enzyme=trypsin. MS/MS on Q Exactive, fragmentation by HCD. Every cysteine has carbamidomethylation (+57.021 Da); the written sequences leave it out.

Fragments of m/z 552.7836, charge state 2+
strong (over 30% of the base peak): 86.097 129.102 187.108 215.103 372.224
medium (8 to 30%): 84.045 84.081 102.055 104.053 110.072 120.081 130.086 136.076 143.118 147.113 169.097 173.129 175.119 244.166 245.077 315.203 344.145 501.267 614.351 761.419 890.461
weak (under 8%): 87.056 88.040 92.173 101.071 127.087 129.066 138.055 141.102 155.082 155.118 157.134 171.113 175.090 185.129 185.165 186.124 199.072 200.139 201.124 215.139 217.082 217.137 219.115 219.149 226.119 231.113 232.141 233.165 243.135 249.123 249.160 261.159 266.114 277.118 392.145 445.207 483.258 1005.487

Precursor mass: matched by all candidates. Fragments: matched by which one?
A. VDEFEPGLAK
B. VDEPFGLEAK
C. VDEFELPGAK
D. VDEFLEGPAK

VDEFLEGPAK, labeled D. A count of matched b and y ions gives 7 for A, 6 for B, 8 for C and 10 for D.

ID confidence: 0.99
Identified fragments:
y1	147.113
y3	315.203
y4	372.224
y5	501.267
y6	614.351
y7	761.419
y8	890.461
y9	1005.487
b2	215.103
b3	344.145
y1-H2O	129.102
y1-NH3	130.086
y2-H2O	200.139
y2-NH3	201.124
y5-H2O	483.258
a2	187.108
internal-GP-CO	127.087
internal-PA-CO	141.102
internal-GP	155.082
internal-PA	169.097
internal-LE-CO	215.139
internal-DE-CO	217.082
internal-GPA	226.119
internal-FL-CO	233.165
internal-LE	243.135
internal-DE	245.077
internal-EF-CO	249.123
internal-FL	261.159
internal-EF	277.118
internal-DEF	392.145
imm E-H2O	84.045
imm K-NH3	84.081
imm L/I	86.097
imm D	88.040
imm E	102.055
imm F	120.081